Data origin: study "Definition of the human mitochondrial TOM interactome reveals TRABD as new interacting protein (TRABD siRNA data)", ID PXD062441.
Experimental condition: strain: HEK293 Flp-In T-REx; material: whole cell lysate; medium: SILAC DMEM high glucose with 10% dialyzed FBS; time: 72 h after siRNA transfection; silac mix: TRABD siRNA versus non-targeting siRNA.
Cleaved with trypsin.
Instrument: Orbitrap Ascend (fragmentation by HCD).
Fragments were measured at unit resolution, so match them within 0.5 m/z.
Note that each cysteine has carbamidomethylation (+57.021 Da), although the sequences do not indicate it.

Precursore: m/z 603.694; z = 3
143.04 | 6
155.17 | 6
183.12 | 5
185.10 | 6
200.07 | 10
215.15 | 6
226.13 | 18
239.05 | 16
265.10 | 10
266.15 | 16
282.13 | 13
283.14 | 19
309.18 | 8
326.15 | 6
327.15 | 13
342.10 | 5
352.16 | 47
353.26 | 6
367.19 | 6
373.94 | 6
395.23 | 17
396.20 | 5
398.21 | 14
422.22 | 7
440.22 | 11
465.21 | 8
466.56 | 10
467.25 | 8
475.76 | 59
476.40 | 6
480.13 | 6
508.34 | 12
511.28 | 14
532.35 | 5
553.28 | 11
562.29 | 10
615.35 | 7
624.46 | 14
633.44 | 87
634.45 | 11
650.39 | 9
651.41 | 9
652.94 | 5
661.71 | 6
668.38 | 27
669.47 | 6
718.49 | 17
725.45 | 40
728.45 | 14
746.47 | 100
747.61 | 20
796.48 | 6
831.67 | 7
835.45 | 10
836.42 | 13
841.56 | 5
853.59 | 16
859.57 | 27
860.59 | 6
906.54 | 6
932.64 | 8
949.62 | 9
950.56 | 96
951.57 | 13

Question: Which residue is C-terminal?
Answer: K, lysine.

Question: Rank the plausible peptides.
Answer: THLPLALLPQTLLDQK[Label:13C(6)15N(2)] - 99%

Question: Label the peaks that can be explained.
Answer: y1 at 155.17, b2 at 239.05, y2-H2O at 265.10, y2-NH3 at 266.15, y2 at 283.14, b3 at 352.16, b3 isotope at 353.26, b7++ at 373.94, y3 at 398.21, y8++ at 475.76, y4 at 511.28, y9++ at 532.35, b5 at 562.29, y5 or y11++ at 624.46, b6 at 633.44, b6 isotope at 634.45, b12++ at 650.39, a7 at 718.49, y6 at 725.45, b7-H2O at 728.45, b7 at 746.47, b7 isotope at 747.61, y7-H2O at 835.45, b8-H2O at 841.56, y7 at 853.59, b8 at 859.57, b8 isotope at 860.59, y8 at 950.56, y8 isotope at 951.57